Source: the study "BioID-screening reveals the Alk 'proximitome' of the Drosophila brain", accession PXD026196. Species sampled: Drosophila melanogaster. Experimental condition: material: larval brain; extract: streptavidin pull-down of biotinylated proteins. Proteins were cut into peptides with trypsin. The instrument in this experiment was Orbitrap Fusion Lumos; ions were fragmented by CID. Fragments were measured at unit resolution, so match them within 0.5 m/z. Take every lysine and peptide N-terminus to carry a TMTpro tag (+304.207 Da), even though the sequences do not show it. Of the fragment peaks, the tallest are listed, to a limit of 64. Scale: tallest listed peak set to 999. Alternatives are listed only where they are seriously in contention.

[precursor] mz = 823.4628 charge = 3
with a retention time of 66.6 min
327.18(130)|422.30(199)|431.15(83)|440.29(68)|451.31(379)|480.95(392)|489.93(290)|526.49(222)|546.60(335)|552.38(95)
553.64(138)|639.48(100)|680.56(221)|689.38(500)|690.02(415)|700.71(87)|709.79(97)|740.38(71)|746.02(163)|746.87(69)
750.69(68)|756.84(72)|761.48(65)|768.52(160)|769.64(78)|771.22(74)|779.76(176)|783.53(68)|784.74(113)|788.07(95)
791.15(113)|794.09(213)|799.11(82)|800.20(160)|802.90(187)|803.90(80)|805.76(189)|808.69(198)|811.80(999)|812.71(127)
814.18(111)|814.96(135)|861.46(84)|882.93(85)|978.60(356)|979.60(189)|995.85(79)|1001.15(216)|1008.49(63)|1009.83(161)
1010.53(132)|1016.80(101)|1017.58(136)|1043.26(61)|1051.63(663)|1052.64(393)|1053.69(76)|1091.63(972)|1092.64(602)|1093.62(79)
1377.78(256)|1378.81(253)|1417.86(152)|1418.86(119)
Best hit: SVDATTVLPTQPSVESTK (90%)
Modified residues: only the fixed ones | Elemental formula: C95[13C]14H184N22[15N]4O37 | Monoisotopic mass: 2467.3667 Da | Matched intensity: 54% | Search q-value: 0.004 | Source protein: Ankyrin 2, isoform U (Ank2, M9MRX4) | Order not fixed by the main ion series: S1-T6, P9-Q11, P12-V14
Labelled peaks:
- b8, 1091.63
- y7, 1051.63
- b8 isotope, 1092.64
- y10++, 689.38
- y7 isotope, 1052.64
- y1, 451.31
- b7, 978.60
- b8++, 546.60
- b7++, 489.93
- y10, 1377.78
- y10 isotope, 1378.81
- y7++, 526.49
- y10-H2O++, 680.56
- b7 isotope, 979.60
- y11++, 746.02
- b17++, 1009.83
- y4, 768.52
- b11, 1417.86
- b11 isotope, 1418.86
- y3, 639.48
- b11++, 709.79
- y2, 552.38
- b6-H2O, 861.46
- y4 isotope, 769.64
- b6++, 440.29